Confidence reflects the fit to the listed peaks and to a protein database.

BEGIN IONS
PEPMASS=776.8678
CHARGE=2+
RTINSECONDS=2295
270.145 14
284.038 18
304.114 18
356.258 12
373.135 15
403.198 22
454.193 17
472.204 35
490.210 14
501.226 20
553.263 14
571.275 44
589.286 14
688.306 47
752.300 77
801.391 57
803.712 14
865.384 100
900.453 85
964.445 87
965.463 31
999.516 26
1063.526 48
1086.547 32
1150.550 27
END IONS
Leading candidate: VSDTSVVLSM(+15.99)DNNR
Estimated confidence: probable, 90%
Competing matches: none
Modifications: oxidation on M10 | Theoretical neutral mass: 1551.7199 Da | Bonds covered: 5 of 13 | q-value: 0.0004 | Measured neutral mass: 1551.721 Da | Order taken from the database: V1-S5, S9-D11, N12-R14
Assignments: y(3) at 403.198; y(6) at 752.300; y(7) at 865.384; y(8) at 964.445; y(9) at 1063.526; b(5) at 490.210; b(6) at 589.286; b(11) at 1150.550; y(6)-CH4SO at 688.306; y(7)-CH4SO at 801.391; y(8)-CH4SO at 900.453; y(9)-CH4SO at 999.516; b(5)-H2O at 472.204; b(6)-H2O at 571.275; int SDT at 304.114

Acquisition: The sample originates from Homo sapiens. Sample conditions: material: laser-microdissected kidney biopsy tissue (FFPE); clinical group: idiopathic nephrotic syndrome. The enzyme used for digestion was trypsin. Fragmentation: HCD; instrument: Orbitrap Exploris 480.